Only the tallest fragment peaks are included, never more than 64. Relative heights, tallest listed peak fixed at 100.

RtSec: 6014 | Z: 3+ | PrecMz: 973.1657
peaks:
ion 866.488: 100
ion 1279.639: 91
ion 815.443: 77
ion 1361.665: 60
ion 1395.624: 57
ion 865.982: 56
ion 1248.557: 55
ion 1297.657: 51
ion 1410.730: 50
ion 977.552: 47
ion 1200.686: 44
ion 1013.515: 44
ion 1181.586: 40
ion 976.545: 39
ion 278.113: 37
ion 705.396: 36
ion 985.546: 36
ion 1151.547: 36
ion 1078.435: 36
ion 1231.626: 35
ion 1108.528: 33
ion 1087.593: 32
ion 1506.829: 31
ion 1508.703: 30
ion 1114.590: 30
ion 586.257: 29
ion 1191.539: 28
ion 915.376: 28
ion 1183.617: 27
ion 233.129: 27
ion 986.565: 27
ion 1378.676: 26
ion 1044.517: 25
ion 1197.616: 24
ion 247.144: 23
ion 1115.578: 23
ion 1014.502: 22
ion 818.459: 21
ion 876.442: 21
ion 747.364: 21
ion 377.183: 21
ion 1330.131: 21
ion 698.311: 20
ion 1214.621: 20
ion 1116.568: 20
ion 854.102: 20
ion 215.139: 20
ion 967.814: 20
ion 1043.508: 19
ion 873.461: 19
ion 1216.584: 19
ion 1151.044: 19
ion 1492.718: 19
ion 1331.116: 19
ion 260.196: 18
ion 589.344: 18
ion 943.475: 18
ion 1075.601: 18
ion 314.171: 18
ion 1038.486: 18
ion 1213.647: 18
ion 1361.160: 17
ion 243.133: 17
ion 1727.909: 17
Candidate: VPYPVFESNPEFLYVEGLPEGIPFR, carrying a sodium ion in place of a proton (+21.982 Da) at an undetermined site, probability 40%
Measured neutral mass: 2916.475 Da
Peak labels: y22²⁺ 1279.639 | y7 815.443 | y20²⁺ 1181.586 | y9 985.546 | y10 1114.590 | y18²⁺ 1043.508 | y5 589.344 | y11 1213.647 | y23²⁺ 1361.160

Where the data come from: The sample derives from Homo sapiens. Proteins were subjected to digestion with trypsin. Instrument: Q Exactive HF; fragmentation: HCD.